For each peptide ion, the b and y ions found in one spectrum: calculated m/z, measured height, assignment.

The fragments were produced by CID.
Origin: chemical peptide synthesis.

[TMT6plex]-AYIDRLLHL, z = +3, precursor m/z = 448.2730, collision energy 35
• 132.102   1.0 (y1+)
• 269.161   4.0 (y2+)
• 326.219   13.0 (y5++)
• 382.245   5.0 (y3+)
• 383.732   2.0 (y6++)
• 424.745   6.0 (b5++)
• 464.271   2.0 (b2+)
• 481.287   6.0 (b6++)
• 537.829   99.0 (b7++)
• 606.359   100.0 (b8++)
• 692.382   7.0 (b4+)

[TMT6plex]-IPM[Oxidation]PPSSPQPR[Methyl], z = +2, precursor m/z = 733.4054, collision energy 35
• 286.187   2.0 (y2+)
• 343.254   81.0 (b1+)
• 391.711   2.0 (y7++)
• 440.307   32.0 (b2+)
• 511.299   3.0 (y4+)
• 562.282   17.0 (y10++)
• 587.342   10.0 (b3+)
• 598.331   1.0 (y5+)
• 684.395   1.0 (b4+)
• 685.363   2.0 (y6+)
• 782.416   4.0 (y7+)
• 879.468   40.0 (y8+)
• 955.512   3.0 (b7+)
• 1026.504   1.0 (y9+)
• 1123.556   100.0 (y10+)
• 1180.623   4.0 (b9+)

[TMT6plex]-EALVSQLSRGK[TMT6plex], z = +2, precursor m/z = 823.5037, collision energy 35
• 359.213   38.0 (b1+)
• 376.276   7.0 (y1+)
• 430.250   49.0 (b2+)
• 433.297   22.0 (y2+)
• 459.290   3.0 (y6++)
• 502.806   3.0 (y7++)
• 543.334   75.0 (b3+)
• 552.340   2.0 (y8++)
• 589.398   7.0 (y3+)
• 607.359   11.0 (b9++)
• 608.882   5.0 (y9++)
• 635.869   9.0 (b10++)
• 642.402   48.0 (b4+)
• 644.401   100.0 (y10++)
• 676.430   15.0 (y4+)
• 729.434   15.0 (b5+)
• 789.514   19.0 (y5+)
• 857.493   16.0 (b6+)
• 917.573   15.0 (y6+)
• 970.577   16.0 (b7+)
• 1004.605   79.0 (y7+)
• 1057.609   7.0 (b8+)
• 1103.673   48.0 (y8+)
• 1213.710   14.0 (b9+)
• 1216.757   24.0 (y9+)
• 1270.732   11.0 (b10+)
• 1287.795   34.0 (y10+)

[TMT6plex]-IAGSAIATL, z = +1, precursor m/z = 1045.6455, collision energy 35
• 343.254   6.0 (b1+)
• 414.291   9.0 (b2+)
• 471.313   6.0 (b3+)
• 558.345   21.0 (b4+)
• 629.382   61.0 (b5+)
• 703.398   2.0 (y8+)
• 742.466   98.0 (b6+)
• 813.503   100.0 (b7+)
• 914.551   72.0 (b8+)

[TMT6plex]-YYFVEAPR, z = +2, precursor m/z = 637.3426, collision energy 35
• 272.172   6.0 (y2+)
• 343.209   69.0 (y3+)
• 393.234   19.0 (b1+)
• 472.251   4.0 (y4+)
• 556.297   14.0 (b2+)
• 571.320   7.0 (y5+)
• 703.365   20.0 (b3+)
• 718.388   15.0 (y6+)
• 802.434   22.0 (b4+)
• 881.452   33.0 (y7+)
• 931.476   100.0 (b5+)
• 1002.513   39.0 (b6+)
• 1099.566   4.0 (b7+)

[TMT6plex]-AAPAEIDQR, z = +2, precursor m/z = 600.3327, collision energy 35
• 175.119   1.0 (y1+)
• 301.207   8.0 (b1+)
• 303.178   84.0 (y2+)
• 372.244   12.0 (b2+)
• 531.289   8.0 (y4+)
• 540.334   2.0 (b4+)
• 669.377   14.0 (b5+)
• 782.461   5.0 (b6+)
• 828.421   10.0 (y7+)
• 897.488   100.0 (b7+)
• 899.458   18.0 (y8+)
• 1025.547   2.0 (b8+)

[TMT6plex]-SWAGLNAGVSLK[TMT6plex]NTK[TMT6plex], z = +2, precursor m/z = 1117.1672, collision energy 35
• 317.202   2.8 (b1+)
• 376.276   11.1 (y1+)
• 477.323   9.7 (y2+)
• 503.282   31.9 (b2+)
• 574.319   44.4 (b3+)
• 591.366   22.2 (y3+)
• 631.340   100.0 (b4+)
• 652.919   6.9 (y8++)
• 688.437   9.7 (y9++)
• 744.424   44.4 (b5+)
• 745.459   22.2 (y10++)
• 802.001   5.6 (y11++)
• 821.988   18.1 (b12++)
• 830.512   23.6 (y12++)
• 858.467   59.7 (b6+)
• 866.030   16.7 (y13++)
• 879.009   11.1 (b13++)
• 929.504   59.7 (b7+)
• 948.624   41.7 (y4+)
• 959.070   51.4 (y14++)
• 986.526   34.7 (b8+)
• 1061.708   22.2 (y5+)
• 1085.594   61.1 (b9+)
• 1148.740   86.1 (y6+)
• 1172.626   16.7 (b10+)
• 1247.809   16.7 (y7+)
• 1285.710   11.1 (b11+)
• 1304.830   76.4 (y8+)
• 1375.867   48.6 (y9+)
• 1489.910   65.3 (y10+)
• 1602.994   11.1 (y11+)
• 1642.968   26.4 (b12+)
• 1660.016   47.2 (y12+)
• 1731.053   23.6 (y13+)
• 1757.011   12.5 (b13+)
• 1858.059   6.9 (b14+)
• 1917.132   11.1 (y14+)

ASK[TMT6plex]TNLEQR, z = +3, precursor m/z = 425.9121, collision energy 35
• 159.076   8.3 (b2+)
• 175.119   30.6 (y1+)
• 216.614   8.3 (y3++)
• 258.671   5.6 (b3++)
• 273.156   8.3 (y4++)
• 303.178   58.3 (y2+)
• 309.195   16.7 (b4++)
• 330.177   22.2 (y5++)
• 366.216   58.3 (b5++)
• 380.701   38.9 (y6++)
• 432.220   86.1 (y3+)
• 487.279   19.4 (b7++)
• 516.334   38.9 (b3+)
• 545.304   100.0 (y4+)
• 551.309   36.1 (b8++)
• 559.330   66.7 (y7++)
• 602.846   11.1 (y8++)
• 617.382   5.6 (b4+)
• 659.347   25.0 (y5+)
• 731.425   2.8 (b5+)
• 760.395   8.3 (y6+)

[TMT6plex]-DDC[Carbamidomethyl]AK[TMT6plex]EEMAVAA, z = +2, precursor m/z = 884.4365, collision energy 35
• 345.197   5.0 (b1+)
• 460.224   9.0 (b2+)
• 589.300   7.0 (b6++)
• 653.821   21.0 (b7++)
• 654.828   1.0 (y10++)
• 691.292   2.0 (b4+)
• 719.341   23.0 (b8++)
• 720.323   8.0 (y7+)
• 754.860   90.0 (b9++)
• 804.394   100.0 (b10++)
• 839.913   57.0 (b11++)
• 1077.581   2.0 (y8+)
• 1148.618   2.0 (y9+)
• 1308.649   5.0 (y10+)
• 1423.676   3.0 (y11+)

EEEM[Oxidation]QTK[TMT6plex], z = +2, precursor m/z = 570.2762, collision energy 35
• 259.092   4.2 (b2+)
• 376.276   100.0 (y1+)
• 388.135   6.2 (b3+)
• 441.234   29.2 (y5++)
• 477.323   89.6 (y2+)
• 505.755   22.9 (y6++)
• 535.170   29.2 (b4+)
• 605.382   45.8 (y3+)
• 663.229   6.2 (b5+)
• 752.417   8.3 (y4+)
• 764.277   10.4 (b6+)
• 881.460   6.2 (y5+)
• 1010.503   2.1 (y6+)